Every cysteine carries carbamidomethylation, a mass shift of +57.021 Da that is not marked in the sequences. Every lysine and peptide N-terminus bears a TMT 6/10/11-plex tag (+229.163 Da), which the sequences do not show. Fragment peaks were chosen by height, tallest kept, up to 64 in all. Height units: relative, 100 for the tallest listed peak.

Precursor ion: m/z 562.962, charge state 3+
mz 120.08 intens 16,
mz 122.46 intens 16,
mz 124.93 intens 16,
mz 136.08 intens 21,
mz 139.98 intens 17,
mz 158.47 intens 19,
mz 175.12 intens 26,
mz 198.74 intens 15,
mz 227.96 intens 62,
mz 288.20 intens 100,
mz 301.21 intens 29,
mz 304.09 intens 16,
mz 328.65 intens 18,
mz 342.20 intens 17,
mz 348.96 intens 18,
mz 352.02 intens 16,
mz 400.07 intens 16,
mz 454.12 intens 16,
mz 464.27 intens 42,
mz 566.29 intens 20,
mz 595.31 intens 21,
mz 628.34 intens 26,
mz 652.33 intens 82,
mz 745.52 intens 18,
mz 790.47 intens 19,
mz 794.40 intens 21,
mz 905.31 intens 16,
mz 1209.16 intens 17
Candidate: AYMGLQIDYDLR [firm]
Modified residues: only the fixed ones
Elemental formula: C73[13C]4H120N17[15N]O22S
Theoretical neutral mass: 1685.8650 Da
Peak identities: 288.20 y2, 652.33 b4, 464.27 b2, 301.21 b1, 175.12 y1, 595.31 b3, 794.40 y6, 136.08 imm Y, 566.29 y4

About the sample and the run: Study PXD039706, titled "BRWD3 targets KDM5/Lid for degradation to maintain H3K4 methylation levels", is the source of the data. Sample organism: Drosophila melanogaster. Recorded for this sample: material: embryos; time: 18-24 h after egg laying; extract: anti-HA immunoprecipitation; mixed conditions: BRWD3-HA IP and Oregon-R control IP, 3 replicates each. The protein sample was treated with trypsin for digestion. Instrument and fragmentation method: Orbitrap Fusion, HCD.